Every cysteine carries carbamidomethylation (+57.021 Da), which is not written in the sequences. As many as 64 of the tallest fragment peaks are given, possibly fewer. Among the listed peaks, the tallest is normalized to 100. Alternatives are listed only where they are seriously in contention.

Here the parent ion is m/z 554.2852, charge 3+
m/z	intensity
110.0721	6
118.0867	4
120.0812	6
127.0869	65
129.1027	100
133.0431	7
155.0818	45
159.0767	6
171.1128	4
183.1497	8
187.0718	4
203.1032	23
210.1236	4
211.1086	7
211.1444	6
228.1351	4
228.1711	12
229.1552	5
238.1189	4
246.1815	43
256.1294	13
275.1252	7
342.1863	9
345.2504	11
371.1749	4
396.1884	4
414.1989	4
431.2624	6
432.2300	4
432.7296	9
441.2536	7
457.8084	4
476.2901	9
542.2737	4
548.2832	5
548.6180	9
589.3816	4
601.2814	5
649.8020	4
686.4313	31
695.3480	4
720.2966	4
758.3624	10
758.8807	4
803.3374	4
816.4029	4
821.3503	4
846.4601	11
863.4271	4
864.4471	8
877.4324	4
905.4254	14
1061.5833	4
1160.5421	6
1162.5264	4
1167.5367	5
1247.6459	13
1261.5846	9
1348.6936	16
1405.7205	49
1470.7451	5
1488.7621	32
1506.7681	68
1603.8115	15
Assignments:
ion	m/z
y14	1506.7681
a2	127.0869
y13	1405.7205
b2	155.0818
y2	246.1815
y14-H2O	1488.7621
y6	686.4313
y12	1348.6936
y15	1603.8115
y11	1247.6459
b3	256.1294
y2-H2O	228.1711
y7	846.4601
y3	345.2504
y4	476.2901
precursor-H2O³⁺ 13C	548.6180
int(PLM)	342.1863
int(PL-CO)	183.1497
int(PLMV)	441.2536
immonium C(cam)	133.0431
int(PL)	211.1444
int(TG)	159.0767
y2-NH3	229.1552
precursor-H2O³⁺	548.2832
b12-H2O	1167.5367
y1	118.0867
y9	1061.5833
int(GE)	187.0718
b13-H2O²⁺	649.8020
b5-H2O	396.1884
b5	414.1989
y5	589.3816
b3-H2O	238.1189
int(CPL)	371.1749
a3	228.1351
Peptide matches: {"GPTGTGESKCPLMVKV": 0.99}
Chemical formula: C70H121N19O23S2 | Theoretical neutral mass: 1659.8324 Da | Error: +0.8 ppm | Matched intensity: 66% | Cleavages seen: 13 of 15 | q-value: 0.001 | Protein match: Transthyretin (TTR, P02766) | Residues: 21-36 | Measured neutral mass: 1659.834 Da

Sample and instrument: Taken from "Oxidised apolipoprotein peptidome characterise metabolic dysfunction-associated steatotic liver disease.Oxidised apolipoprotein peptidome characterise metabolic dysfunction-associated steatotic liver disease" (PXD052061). The biological source of the sample is Homo sapiens. Sample conditions: material: serum. Proteolytic digestion was not part of the sample preparation. Instrument of acquisition: Q Exactive.